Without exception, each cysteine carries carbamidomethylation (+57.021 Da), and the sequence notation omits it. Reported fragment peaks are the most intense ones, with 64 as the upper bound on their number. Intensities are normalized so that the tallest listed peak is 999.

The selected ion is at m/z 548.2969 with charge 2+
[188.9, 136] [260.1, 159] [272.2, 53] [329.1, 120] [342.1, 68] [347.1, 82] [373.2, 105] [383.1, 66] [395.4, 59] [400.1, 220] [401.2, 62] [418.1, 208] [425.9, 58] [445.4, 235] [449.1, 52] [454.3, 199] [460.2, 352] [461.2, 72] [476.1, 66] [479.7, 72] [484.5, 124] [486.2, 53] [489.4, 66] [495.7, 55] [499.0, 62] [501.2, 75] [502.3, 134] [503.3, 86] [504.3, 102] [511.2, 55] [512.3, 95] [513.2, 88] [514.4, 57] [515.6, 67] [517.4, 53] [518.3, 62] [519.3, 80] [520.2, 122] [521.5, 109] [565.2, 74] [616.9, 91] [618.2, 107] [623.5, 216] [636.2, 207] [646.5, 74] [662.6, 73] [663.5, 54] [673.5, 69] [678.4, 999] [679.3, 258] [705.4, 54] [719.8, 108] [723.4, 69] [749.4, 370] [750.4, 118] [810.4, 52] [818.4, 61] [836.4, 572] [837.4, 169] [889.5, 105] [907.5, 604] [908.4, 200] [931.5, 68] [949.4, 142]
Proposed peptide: GMASAFASILK 0.99
Intensity explained: 68%
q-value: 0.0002
Measured neutral mass: 1094.579 Da
Stretches of unproven order: G1-M2
Fragment annotation: y3 +ILK at 373.2 | y4 +S at 460.2 | y6 +FA at 678.4 | y7 +A at 749.4 | y8 +S at 836.4 | y9 +A at 907.5 | y9^2 at 454.3 | b2 +GM at 188.9 | b4 +AS at 347.1 | b5 +A at 418.1 | b6 +F at 565.2 | b7 +A at 636.2 | b8 +S at 723.4 | b10 +IL at 949.4 | y9-H2O at 889.5 | y9-H2O^2 at 445.4 | b4-H2O at 329.1 | b5-H2O at 400.1 | b7-H2O at 618.2 | b10-H2O at 931.5 | b3 or y2 at 260.1 | b5-H2O 13C at 401.2 | y4 13C at 461.2 | y6 13C at 679.3 | y7 13C at 750.4 | y8 13C at 837.4 | y9 13C at 908.4

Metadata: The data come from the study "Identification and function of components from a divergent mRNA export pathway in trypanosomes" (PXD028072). Species of origin: Trypanosoma cruzi Dm28c. Enzyme used for proteolysis: trypsin. Spectra were acquired on LTQ Orbitrap XL ETD. Expect fragment mass errors of up to 0.5 m/z.